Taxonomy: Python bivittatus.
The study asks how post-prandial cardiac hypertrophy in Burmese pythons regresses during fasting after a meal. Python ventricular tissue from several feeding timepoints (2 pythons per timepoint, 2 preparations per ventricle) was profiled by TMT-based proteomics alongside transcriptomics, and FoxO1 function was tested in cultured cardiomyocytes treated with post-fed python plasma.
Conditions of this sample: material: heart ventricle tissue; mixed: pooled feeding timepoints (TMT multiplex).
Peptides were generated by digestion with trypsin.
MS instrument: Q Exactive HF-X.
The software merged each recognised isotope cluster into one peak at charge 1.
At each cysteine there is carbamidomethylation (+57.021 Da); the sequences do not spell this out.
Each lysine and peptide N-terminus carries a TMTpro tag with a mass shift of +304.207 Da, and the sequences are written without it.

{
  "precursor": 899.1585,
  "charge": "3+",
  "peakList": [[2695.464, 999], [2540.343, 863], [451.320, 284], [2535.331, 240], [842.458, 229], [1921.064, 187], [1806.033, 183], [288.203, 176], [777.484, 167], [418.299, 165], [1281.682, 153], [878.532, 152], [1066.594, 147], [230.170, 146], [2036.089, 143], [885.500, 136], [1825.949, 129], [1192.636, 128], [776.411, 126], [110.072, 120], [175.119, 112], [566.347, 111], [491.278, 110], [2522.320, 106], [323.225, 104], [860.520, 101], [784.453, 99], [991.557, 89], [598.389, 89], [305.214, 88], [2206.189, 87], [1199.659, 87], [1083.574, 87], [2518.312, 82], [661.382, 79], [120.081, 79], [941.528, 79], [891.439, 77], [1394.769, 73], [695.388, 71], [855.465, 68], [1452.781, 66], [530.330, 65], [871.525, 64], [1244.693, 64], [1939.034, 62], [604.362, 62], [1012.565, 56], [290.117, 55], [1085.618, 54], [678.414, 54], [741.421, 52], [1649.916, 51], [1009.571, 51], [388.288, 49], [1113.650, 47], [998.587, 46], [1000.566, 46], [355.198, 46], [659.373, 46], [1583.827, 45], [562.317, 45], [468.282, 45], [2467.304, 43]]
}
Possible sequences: {"LPYVTMGSGALAAM[Oxidation]AVFEDK": 0.90}
Molecular formula: C109[13C]14H197N23[15N]4O35S2; Calculated mass: 2694.4258 Da; Precursor error: +10.3 ppm; Share of listed intensity explained: 42%; Bonds covered: 14 of 19; Protein: proteasome endopeptidase complex (PSMB7, A0A9F5MNS3); Residues: 212-231; Measured neutral mass: 2694.454 Da; Residues whose order the peaks leave open: P2-Y3, S8-A10, A12-M14
Identified fragments: 2695.46 [prec]; 451.32 [y1]; 842.46 [y4]; 777.48 [b4]; 418.30 [b1]; 1281.68 [b10]; 878.53 [b5]; 1066.59 [b7]; 1192.64 [b9-H2O]; 566.35 [y2]; 860.52 [b5-H2O]; 991.56 [b6-H2O]; 305.21 [whole tag]; 120.08 [imm F]; 941.53 [y5]; 1394.77 [b11]; 695.39 [y3]; 1012.57 [y6]; 290.12 [int. TMG]; 678.41 [b3]; 1009.57 [b6]